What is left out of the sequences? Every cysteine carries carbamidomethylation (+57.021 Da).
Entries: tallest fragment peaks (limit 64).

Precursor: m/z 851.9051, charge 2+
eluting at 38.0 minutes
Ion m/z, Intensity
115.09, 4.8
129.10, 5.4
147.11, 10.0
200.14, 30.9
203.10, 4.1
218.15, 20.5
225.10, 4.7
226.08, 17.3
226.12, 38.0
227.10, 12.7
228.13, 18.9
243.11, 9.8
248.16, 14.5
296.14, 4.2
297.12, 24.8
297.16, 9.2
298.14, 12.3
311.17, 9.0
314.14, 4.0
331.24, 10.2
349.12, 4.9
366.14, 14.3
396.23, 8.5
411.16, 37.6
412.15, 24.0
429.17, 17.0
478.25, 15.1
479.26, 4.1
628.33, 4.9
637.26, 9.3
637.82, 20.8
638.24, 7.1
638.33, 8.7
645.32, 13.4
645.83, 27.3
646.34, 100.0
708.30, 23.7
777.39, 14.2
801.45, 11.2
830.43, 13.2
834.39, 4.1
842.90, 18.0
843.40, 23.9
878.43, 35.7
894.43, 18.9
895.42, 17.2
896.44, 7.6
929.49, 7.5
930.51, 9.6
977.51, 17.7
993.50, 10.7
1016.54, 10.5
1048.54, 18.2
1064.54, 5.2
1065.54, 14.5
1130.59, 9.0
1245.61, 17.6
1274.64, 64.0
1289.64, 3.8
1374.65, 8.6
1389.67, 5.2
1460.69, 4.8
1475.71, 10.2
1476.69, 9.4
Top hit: QNADPQ(+0.98)AVTMPATETK
Estimated probability: 0.99
Other contenders: -
PTMs: deamidation on Q6
Elemental formula: C70H115N19O28S
Calculated monoisotopic mass: 1701.7880 Da
Mass error: +4.5 ppm
Explained intensity: 58%
Source protein: Melanoma-associated antigen D2 (MAGED2, Q9UNF1)
Residues: 109-124
Species: Homo sapiens
Order not fixed by the main ion series: Q1-N2, P5-Q6, P11-A12, T13-E14
Peak labels: 129.10 y1-H2O, 147.11 y1, 225.10 b2-H2O, 226.08 b2-NH3, 227.10 PQ(+0.98) internal, 243.11 b2, 248.16 y2, 296.14 b3-H2O, 297.12 b3-NH3, 298.14 PQ(+0.98)A internal, 314.14 b3, 411.16 b4-H2O, 412.15 b4-NH3, 429.17 b4, 478.25 y4, 628.33 y6-H2O, 637.26 b6-H2O, 637.82 y12++, 638.24 b6-NH3, 646.34 y6, 708.30 b7-H2O, 777.39 y7, 842.90 prec-H2O++, 843.40 prec-NH3++, 878.43 y8, 977.51 y9, 1048.54 y10, 1274.64 y12, 1389.67 y13, 1460.69 y14

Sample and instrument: The sample under study is from Homo sapiens. The proteins had been digested by trypsin. Precursor fragmentation: HCD.